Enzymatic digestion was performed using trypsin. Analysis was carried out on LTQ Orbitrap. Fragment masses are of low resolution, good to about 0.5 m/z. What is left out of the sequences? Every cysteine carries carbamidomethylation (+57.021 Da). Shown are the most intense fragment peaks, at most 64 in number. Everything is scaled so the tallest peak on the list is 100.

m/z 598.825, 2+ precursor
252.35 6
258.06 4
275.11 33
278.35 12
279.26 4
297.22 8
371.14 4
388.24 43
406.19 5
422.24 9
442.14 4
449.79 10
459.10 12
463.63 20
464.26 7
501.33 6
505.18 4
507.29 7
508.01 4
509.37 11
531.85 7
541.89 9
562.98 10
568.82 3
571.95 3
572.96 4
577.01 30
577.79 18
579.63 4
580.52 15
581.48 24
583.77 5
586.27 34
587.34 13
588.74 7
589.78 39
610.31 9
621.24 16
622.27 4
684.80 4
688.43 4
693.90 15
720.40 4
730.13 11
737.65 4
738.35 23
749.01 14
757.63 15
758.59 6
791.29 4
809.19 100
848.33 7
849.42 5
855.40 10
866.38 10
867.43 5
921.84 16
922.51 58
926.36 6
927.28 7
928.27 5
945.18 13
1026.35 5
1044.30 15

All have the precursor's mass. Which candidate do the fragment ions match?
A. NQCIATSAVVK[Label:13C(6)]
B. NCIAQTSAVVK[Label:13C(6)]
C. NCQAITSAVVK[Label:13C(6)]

The answer is B, NCIAQTSAVVK[Label:13C(6)]. Matches among the b and y ions: 9 for A, 15 for B and 11 for C.

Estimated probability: 99%
Marked peaks: y8 at 809.19, y9 at 922.51, b3 at 388.24, p-H2O++ at 589.78, b2 at 275.11, y7 at 738.35, b10 at 1044.30, b9 at 945.18, b4 at 459.10, y5 at 509.37, y10++ at 541.89, y6 at 610.31, y4 at 422.24, b9-H2O at 927.28, b10-H2O at 1026.35, y8-H2O at 791.29, b2-NH3 at 258.06, b4-NH3 at 442.14, b3-NH3 at 371.14, b6 at 688.43, y7-H2O at 720.40